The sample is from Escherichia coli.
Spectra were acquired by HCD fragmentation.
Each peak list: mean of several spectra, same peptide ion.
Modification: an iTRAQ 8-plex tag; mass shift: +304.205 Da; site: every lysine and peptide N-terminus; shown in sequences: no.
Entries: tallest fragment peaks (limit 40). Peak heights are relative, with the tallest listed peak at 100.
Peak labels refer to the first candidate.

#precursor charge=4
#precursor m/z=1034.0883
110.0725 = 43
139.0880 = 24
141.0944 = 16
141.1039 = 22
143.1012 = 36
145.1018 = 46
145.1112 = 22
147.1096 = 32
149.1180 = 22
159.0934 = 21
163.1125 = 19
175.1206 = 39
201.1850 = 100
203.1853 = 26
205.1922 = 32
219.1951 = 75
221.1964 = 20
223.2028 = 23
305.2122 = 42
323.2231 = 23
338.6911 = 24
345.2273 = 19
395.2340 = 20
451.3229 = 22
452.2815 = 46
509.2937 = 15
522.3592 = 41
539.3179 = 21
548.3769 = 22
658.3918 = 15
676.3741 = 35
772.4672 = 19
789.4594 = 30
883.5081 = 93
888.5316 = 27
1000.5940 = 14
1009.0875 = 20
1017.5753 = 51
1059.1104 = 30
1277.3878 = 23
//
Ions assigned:
- 175.1206: y1
- 345.2273: y3
- 883.5081: y8
- 772.4672: y11++
- 1059.1104: y16++
- 452.2815: b1
- 539.3179: b2
- 676.3741: b3
- 338.6911: b3++
- 789.4594: b4
- 395.2340: b4++
- 888.5316: b5
- 1017.5753: b6
- 509.2937: b6++
- 1009.0875: b12++
- 1000.5940: int. PGLNWK
- 110.0725: H immonium
- 159.0934: W immonium
- 305.2122: tag ion
Top candidate: FSHLVEPGLNWKPTFIDEVKPVNVEAVR
Certainty: highly likely, 90%
Elemental formula: C171[13C]21H302N47[15N]3O50; Calculated monoisotopic mass: 4132.3241 Da; Share of listed intensity explained: 48%; Bond coverage: 11 of 27; From protein: Modulator of FtsH protease HflK (hflK, P0ABC7); Species: Escherichia coli